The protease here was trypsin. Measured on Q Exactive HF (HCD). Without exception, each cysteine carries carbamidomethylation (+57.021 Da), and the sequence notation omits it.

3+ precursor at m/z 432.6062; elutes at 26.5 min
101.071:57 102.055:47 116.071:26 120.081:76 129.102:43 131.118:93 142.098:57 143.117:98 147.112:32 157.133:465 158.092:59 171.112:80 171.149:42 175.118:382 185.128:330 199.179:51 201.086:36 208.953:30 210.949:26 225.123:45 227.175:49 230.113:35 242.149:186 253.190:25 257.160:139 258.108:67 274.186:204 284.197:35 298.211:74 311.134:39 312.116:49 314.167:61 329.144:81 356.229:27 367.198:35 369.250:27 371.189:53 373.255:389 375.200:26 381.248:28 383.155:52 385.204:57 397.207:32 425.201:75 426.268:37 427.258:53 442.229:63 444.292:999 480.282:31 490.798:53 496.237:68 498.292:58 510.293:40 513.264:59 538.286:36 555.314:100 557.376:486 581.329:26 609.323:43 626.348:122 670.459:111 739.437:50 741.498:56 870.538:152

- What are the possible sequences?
  ALLQEALLAVVR 99%

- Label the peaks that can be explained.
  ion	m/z
y1 +R	175.118
y2 +V	274.186
y3 +V	373.255
y4 +A	444.292
y5 +L	557.376
y6 +L	670.459
y7 +A	741.498
y8 +E	870.538
b2 +AL	185.128
b3 +L	298.211
b4 +Q	426.268
b5 +E	555.314
b6 +A	626.348
b7 +L	739.437
y1-17	158.092
y2-17	257.160
y3-17	356.229
y9-18^2+	490.798
b5-17	538.286
b6-17	609.323
a2	157.133
int AV-28	143.117
int AV	171.112
int LL-28	199.179
int EA	201.086
int LL	227.175
int QE-28	230.113
int LQ	242.149
int QE	258.108
int LAV	284.197
int QEA-18	311.134
int EAL	314.167
int QEA	329.144
int ALLA	369.250
int LQE	371.189
int LQEA	442.229
Imm-Q	101.071
Imm-E	102.055

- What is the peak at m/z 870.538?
  That peak, m/z 870.538, is y8: the last 8 residues (EALLAVVR), charge 1+.

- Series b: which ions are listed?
  b2, b3, b4, b5, b6 and b7.

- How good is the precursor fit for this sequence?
  The calculated m/z comes out at 432.6064, for an error of -0.4 ppm.

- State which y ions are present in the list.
  y1, y2, y3, y4, y5, y6, y7 and y8.